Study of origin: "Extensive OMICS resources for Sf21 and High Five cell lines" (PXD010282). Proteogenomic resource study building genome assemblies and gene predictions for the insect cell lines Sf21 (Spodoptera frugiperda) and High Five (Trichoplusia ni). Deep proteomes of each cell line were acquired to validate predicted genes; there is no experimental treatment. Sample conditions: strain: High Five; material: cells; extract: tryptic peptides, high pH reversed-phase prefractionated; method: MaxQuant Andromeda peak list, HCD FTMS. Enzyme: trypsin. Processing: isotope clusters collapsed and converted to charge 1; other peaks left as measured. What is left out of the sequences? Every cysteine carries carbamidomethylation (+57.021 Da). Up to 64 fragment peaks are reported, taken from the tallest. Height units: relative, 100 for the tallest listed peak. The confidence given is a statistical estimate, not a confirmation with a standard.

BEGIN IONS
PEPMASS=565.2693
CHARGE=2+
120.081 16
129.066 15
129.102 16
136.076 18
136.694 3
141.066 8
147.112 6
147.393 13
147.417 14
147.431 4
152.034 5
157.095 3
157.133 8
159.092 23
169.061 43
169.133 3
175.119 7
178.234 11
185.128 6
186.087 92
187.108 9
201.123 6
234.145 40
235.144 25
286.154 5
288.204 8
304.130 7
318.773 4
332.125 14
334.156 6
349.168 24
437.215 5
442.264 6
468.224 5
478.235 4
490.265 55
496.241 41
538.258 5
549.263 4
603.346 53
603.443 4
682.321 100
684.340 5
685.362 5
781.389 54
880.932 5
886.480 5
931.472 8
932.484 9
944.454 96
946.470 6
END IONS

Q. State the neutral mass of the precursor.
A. M = (m/z − 1.00728) × 2 = 1128.524 Da.

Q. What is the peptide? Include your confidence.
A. {"GQYVWFN(+0.98)SK": 0.99}

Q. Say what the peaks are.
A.
immonium F 120.081
y(1)-H2O 129.102
immonium Y 136.076
y(1) 147.112
immonium W 159.092
b(2)-NH3 169.061
b(2) 186.087
y(2) 234.145
int(VW) 286.154
b(3)-NH3 332.125
int(WF) 334.156
y(3) 349.168
y(4)-H2O 478.235
y(4) 496.241
y(5) 682.321
y(6) 781.389
y(7) 944.454

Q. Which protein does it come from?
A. carbonyl reductase (NADPH) (LOC113497936, A0A7E5VYY2, Trichoplusia ni), residues 256 to 264.